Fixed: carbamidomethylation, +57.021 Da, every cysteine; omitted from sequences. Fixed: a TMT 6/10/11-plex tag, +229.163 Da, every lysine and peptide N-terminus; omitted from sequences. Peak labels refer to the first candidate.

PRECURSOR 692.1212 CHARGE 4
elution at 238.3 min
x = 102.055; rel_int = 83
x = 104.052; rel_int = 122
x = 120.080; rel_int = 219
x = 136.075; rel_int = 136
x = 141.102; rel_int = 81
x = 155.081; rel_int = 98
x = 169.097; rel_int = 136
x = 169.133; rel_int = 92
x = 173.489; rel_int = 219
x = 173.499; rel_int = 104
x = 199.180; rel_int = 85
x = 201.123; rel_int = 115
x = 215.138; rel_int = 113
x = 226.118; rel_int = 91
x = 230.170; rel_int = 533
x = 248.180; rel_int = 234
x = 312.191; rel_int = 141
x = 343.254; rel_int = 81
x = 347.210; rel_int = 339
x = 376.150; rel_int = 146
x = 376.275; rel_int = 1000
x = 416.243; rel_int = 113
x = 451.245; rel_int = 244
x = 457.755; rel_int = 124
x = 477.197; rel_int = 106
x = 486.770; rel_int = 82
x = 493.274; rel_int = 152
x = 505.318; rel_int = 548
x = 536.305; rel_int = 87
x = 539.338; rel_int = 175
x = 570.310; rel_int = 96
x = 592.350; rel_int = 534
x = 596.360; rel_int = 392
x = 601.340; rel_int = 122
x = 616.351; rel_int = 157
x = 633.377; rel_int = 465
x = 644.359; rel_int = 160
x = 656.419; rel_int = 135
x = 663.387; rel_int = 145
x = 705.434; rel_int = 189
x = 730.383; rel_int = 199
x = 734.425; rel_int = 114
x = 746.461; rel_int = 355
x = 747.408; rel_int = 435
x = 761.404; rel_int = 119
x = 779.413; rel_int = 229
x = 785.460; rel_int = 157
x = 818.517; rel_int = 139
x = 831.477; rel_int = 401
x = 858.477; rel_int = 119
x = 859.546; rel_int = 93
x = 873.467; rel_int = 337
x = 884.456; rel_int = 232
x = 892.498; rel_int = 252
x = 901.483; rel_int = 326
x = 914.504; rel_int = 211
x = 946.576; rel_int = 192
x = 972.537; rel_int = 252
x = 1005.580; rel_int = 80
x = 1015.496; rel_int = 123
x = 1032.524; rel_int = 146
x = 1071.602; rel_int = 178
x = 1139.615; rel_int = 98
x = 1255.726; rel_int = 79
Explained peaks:
* 102.055 = imm E
* 136.075 = imm Y
* 230.170 = whole tag
* 343.254 = b1
* 376.275 = y1
* 416.243 = y6++
* 505.318 = y2
* 592.350 = y3
* 663.387 = y4
* 734.425 = y5
* 761.404 = b5-H2O
* 779.413 = b5
* 831.477 = y6
* 892.498 = b6
* 1005.580 = b7
Hits: {"IYEGSILEADCDILIPAASEK": "high, 99%"}
Chemical formula: C117[13C]8H203N25[15N]2O40S; Theoretical neutral mass: 2764.4610 Da; Precursor error: -1.9 ppm; Bond coverage: 10 of 20

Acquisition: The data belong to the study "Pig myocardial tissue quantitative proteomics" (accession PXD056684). The sample was obtained from Sus scrofa domesticus. Recorded for this sample: strain: Large White; material: myocardial tissue. Digest: trypsin. These are HCD spectra acquired on Orbitrap Fusion.